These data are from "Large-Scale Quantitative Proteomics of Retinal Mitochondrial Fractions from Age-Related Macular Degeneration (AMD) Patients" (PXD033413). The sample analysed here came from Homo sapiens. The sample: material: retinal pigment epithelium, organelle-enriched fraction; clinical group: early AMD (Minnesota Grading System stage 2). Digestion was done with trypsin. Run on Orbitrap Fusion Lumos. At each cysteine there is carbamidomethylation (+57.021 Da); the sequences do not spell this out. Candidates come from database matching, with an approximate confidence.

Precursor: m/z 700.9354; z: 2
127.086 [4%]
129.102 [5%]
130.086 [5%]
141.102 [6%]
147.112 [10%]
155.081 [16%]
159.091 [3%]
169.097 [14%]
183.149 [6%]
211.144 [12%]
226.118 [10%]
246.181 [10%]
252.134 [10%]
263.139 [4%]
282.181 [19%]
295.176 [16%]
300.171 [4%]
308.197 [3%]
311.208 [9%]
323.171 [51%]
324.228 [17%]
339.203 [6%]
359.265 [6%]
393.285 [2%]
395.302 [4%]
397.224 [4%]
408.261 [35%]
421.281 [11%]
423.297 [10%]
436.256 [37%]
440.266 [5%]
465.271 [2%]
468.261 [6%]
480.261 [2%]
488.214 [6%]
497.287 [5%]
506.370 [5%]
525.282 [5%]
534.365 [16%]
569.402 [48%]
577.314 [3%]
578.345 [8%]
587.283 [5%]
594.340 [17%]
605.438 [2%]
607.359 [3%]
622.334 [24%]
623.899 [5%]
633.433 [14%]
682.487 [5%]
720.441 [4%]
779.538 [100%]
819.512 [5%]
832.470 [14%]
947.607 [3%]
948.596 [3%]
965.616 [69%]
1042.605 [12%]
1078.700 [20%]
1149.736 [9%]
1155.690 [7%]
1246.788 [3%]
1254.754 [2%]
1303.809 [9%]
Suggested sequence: PGPALWPLPLLVK, confident, 99%
Chemical formula: C71H113N15O14; Calculated mass: 1399.8591 Da; Share of listed intensity explained: 90%; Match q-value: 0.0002; Source protein: Beta-hexosaminidase subunit beta (HEXB, P07686); Location: 52-64; Organism: Homo sapiens
Fragment annotation:
- 147.112: y1+
- 246.181: y2+
- 359.265: y3+
- 569.402: y5+
- 682.487: y6+
- 779.538: y7+
- 965.616: y8+
- 1078.700: y9+
- 1149.736: y10+
- 1246.788: y11+
- 623.899: y11++
- 1303.809: y12+
- 155.081: b2+
- 252.134: b3+
- 323.171: b4+
- 436.256: b5+
- 622.334: b6+
- 832.470: b8+
- 1042.605: b10+
- 1155.690: b11+
- 1254.754: b12+
- 129.102: y1-H2O+
- 130.086: y1-NH3+
- 948.596: y8-NH3+
- 127.086: a2+
- 295.176: a4+
- 408.261: a5+
- 594.340: a6+
- 141.102: internal PA-CO
- 169.097: internal PA
- 183.149: internal PL-CO
- 211.144: internal PL
- 226.118: internal GPA
- 282.181: internal PAL
- 300.171: internal LW
- 308.197: internal PLP
- 324.228: internal LPL
- 339.203: internal GPAL
- 397.224: internal LWP
- 421.281: internal PLPL
- 423.297: internal PLLV
- 468.261: internal PALW
- 534.365: internal PLPLL
- 633.433: internal PLPLLV
- 159.091: immonium W